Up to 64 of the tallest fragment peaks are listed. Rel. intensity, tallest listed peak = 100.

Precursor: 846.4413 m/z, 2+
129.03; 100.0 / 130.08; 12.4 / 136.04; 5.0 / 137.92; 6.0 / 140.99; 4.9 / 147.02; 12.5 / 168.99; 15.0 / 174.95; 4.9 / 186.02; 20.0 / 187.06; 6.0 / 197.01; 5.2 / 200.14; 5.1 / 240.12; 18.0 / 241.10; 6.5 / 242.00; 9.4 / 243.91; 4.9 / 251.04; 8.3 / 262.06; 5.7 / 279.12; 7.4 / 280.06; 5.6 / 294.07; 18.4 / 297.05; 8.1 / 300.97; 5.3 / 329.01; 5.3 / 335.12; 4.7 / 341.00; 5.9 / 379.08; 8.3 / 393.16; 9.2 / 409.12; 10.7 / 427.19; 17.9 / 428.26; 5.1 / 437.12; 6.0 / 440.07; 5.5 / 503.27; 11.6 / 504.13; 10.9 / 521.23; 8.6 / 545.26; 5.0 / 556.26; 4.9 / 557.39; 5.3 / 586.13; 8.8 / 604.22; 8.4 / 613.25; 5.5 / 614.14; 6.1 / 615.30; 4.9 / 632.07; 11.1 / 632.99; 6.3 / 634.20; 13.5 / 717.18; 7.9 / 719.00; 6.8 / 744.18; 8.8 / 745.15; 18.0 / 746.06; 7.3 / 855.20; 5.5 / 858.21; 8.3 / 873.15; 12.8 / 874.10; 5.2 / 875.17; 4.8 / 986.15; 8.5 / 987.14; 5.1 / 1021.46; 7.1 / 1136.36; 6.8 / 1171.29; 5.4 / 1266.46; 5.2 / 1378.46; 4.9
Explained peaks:
147.02	y1
294.07	y2
393.16	y3
521.23	y4
634.20	y5
1021.46	y8
1136.36	y9
186.02	b2
427.19	b4
556.26	b5
586.13	b10^2+
129.03	y1-H2O
503.27	y4-H2O
168.99	b2-NH3
297.05	b3-NH3
409.12	b4-H2O
136.04	immonium Y
428.26	b4 isotope
Proposed sequence: GQKLEDSYHLQVFK [0.99]
PTMs: none | Elemental formula: C77H118N20O23 | Theoretical neutral mass: 1690.8679 Da | Matched intensity: 46% | Bonds covered: 9 of 13 | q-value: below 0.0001 | Source protein: Spectrin alpha chain, erythrocytic 1 (SPTA1, P02549) | Taxon: Homo sapiens | Precursor neutral mass: 1690.868 Da | Stretches of unproven order: G1-Q2, K3-L4, S7-H9

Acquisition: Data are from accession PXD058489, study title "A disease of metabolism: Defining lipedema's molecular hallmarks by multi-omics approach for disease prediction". Sample: Homo sapiens. Conditions of this sample: run type: fraction series; material: subcutaneous adipose tissue; fraction: gel slice 1. Cleaved with trypsin. Analysis was carried out on Orbitrap Fusion Lumos. Low-resolution MS/MS; allow 0.5 m/z on fragment masses.